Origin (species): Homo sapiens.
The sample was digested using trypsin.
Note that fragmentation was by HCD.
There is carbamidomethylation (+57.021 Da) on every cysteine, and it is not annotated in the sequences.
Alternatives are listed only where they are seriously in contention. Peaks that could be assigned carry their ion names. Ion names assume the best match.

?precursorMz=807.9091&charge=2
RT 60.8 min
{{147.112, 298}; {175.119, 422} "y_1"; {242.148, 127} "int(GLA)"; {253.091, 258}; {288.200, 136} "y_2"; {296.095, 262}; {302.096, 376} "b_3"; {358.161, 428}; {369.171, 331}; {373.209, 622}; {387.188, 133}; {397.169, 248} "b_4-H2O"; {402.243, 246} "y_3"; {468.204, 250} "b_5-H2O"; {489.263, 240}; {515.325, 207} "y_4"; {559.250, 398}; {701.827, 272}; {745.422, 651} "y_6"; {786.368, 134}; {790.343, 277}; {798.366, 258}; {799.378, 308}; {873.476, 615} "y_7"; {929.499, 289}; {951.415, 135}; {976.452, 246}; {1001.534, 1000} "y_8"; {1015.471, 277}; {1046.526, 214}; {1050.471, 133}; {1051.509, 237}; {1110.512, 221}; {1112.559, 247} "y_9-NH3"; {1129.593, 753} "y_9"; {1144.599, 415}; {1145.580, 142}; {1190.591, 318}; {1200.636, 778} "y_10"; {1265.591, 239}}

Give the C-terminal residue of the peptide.
Arginine (R).

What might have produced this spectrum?
EDGLAQQQTQ[+0.9840]LNLR, probability 0.98